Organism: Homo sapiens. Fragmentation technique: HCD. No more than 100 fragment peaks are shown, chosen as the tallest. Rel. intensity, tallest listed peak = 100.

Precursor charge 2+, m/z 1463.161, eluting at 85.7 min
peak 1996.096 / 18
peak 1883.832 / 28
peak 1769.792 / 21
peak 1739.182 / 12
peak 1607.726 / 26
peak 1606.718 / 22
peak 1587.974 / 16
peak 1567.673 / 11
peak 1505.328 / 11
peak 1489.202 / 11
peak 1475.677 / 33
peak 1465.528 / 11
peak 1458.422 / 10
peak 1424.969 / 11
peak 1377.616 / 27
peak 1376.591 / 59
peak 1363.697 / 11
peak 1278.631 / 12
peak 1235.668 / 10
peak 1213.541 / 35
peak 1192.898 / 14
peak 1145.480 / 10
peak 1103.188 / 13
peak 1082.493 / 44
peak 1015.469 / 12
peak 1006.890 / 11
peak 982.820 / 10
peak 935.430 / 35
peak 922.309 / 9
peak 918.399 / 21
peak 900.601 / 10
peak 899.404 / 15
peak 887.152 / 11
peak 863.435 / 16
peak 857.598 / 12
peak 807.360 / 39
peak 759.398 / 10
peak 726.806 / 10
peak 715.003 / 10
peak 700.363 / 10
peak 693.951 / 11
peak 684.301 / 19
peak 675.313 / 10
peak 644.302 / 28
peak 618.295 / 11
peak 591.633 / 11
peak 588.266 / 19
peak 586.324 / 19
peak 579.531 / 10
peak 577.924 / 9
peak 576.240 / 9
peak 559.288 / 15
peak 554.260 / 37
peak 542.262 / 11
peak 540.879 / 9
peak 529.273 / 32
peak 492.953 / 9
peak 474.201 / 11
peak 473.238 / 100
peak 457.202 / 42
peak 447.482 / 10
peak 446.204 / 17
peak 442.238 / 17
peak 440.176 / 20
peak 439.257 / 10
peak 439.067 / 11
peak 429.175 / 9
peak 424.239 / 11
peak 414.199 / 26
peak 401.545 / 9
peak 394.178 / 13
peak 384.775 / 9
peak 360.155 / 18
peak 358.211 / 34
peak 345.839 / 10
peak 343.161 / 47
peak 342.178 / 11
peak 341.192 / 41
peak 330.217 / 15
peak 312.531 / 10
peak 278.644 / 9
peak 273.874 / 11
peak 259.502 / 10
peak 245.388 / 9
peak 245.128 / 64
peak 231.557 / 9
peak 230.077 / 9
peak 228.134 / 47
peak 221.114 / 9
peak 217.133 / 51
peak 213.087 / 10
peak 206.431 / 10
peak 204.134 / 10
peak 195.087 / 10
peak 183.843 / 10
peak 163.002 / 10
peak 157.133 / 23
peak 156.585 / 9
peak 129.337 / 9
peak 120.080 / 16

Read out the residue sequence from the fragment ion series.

The 2+ precursor at m/z 1463.161 corresponds to a neutral mass of 2924.307 Da.

y ladder (C-terminus first), start = water + proton (19.018):
y2 204.134: +185.116 = possibly G + K
y3 341.192: +137.058 = H
y4 442.238: +101.046 = T
y5 529.273: +87.035 = S
y6 644.302: +115.029 = D
y7 807.360: +163.058 = Y
y8 935.430: +128.070 = Q
y9 1082.493: +147.063 = F
y10 1213.541: +131.048 = M
y11 1376.591: +163.050 = Y
y12 1475.677: +99.086 = V
y13 1606.718: +131.041 = M
y14 1769.792: +163.074 = Y
y15 1883.832: +114.040 = N
From the final y ion to the whole peptide (MH+): 1041.48 = an open gap

b series | from N-terminus | start H+ (1.007):
b2 228.134: +227.127 = possibly A + R, or L/I + N, or Q + V
b3 342.178: +114.044 = N
b4 457.202: +115.024 = D
b5 554.260: +97.058 = P

From b 554.260, y 1883.832 and the neutral mass: 488.23 = an open gap

Combined: <227.127>NDP<488.23>NYMVYMFQYDSTH<185.116>. These steps give only the mass of each gap.

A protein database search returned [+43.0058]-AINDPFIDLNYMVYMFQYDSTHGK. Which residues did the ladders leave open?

Gap 227.127 -> [+43.0058]-AI (227.127)
Gap 488.23 -> FIDL (488.263)
Gap 185.116 -> GK (185.116)
Whole peptide: calculated 2924.315 Da, measured 2924.307.

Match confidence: 99%
Peak identities:
* 204.13 = y2
* 341.19 = y3
* 442.24 = y4
* 529.27 = y5
* 644.30 = y6
* 807.36 = y7
* 935.43 = y8
* 1082.49 = y9
* 1213.54 = y10
* 1376.59 = y11
* 1475.68 = y12
* 1606.72 = y13
* 1769.79 = y14
* 1883.83 = y15
* 228.13 = b2
* 342.18 = b3
* 457.20 = b4
* 554.26 = b5
* 918.40 = y8-NH3
* 440.18 = b4-NH3
* 684.30 = b6-NH3
* 343.16 = int IND
* 358.21 = int PFI
* 360.16 = int DPF
* 394.18 = int YMV
* 473.24 = int DPFI
* 474.20 = int NDPF
* 586.32 = int PFIDL
* 700.36 = int PFIDLN
* 120.08 = imm F
* 1607.73 = y13 M+1